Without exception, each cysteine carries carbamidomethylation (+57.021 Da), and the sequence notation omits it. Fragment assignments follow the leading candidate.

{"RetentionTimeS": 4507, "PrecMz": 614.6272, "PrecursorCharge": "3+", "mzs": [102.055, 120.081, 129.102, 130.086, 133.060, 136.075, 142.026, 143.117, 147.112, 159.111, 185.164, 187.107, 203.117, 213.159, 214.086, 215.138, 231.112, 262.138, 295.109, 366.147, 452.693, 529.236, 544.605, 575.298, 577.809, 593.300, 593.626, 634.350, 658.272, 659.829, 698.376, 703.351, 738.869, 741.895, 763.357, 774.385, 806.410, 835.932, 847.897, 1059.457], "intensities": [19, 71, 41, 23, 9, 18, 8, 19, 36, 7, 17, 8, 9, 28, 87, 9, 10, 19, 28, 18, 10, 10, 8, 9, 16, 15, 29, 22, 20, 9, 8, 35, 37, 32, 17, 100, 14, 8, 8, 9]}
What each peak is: 102.055: immonium E, 120.081: immonium F, 129.102: y(1)-18, 130.086: y(1)-17, 147.112: y(1), 159.111: SV-28 internal, 187.107: SV internal, 231.112: b(2)-64, 262.138: y(2), 295.109: b(2), 366.147: b(3), 575.298: y(5), 659.829: y(12)^2, 703.351: y(13)^2, 738.869: y(14)^2, 774.385: y(15)^2, 847.897: y(16)^2
Peptide matches:
* FM(ox)AASVASTNRDEALDK, 0.99
Mass error: -1.5 ppm
Source protein: Phospholipid-transporting ATPase IC (ATP8B1, O43520)
Protein positions: 673-689
Measured neutral mass: 1840.860 Da

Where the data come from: Sample source (organism): Homo sapiens. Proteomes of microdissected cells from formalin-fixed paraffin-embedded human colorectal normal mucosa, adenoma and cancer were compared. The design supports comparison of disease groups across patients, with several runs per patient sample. The sample: material: colorectal tissue, microdissected cells (FFPE); clinical group: normal mucosa. For digestion, trypsin was used. Fragmentation mode: HCD.